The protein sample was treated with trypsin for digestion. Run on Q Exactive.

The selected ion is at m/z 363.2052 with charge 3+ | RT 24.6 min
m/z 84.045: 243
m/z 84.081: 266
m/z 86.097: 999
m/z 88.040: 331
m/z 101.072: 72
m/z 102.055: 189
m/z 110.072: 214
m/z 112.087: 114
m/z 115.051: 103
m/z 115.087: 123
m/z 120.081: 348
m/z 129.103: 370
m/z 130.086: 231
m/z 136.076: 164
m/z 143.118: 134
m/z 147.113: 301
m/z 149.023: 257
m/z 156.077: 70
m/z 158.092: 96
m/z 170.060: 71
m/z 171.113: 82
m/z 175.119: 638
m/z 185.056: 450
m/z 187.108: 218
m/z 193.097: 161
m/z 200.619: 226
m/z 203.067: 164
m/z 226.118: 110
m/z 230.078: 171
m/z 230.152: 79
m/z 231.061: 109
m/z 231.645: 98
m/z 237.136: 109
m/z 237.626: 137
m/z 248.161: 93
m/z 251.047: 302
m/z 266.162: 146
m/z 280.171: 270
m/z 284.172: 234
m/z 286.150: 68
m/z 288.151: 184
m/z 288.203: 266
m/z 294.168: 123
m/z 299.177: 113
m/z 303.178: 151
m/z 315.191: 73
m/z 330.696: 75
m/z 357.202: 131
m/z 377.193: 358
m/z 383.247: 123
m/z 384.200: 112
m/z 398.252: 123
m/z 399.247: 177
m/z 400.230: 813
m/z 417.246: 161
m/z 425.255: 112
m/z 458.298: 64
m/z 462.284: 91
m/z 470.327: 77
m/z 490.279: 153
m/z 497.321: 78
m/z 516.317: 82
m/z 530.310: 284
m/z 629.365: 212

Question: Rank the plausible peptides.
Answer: GYRLPTPQR
Conf.: very high, 99%

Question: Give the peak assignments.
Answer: 84.045 = immonium Q-NH3 | 86.097 = immonium L/I | 101.072 = immonium Q | 112.087 = immonium R-NH3 | 136.076 = immonium Y | 158.092 = y1-NH3 | 175.119 = y1 | 193.097 = a2 | 200.619 = y3 2+ | 286.150 = y2-NH3 | 294.168 = b5 2+ | 303.178 = y2 | 357.202 = precursor-H2O 3+ | 377.193 = b3 | 400.230 = y3 | 425.255 = y7-H2O 2+ | 462.284 = a4 | 490.279 = b4 | 530.310 = int YRLP

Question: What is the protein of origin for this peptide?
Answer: Putative glutamate--cysteine ligase 2-1 (FRAAL1203, Q0RRF4), residues 273 to 281.

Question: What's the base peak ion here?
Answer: Peak m/z 86.097 -> immonium L/I: the immonium ion of leucine or isoleucine.

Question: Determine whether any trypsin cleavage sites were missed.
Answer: Count: 1. Location: after R3.

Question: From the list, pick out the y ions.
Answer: y1, y2 and y3.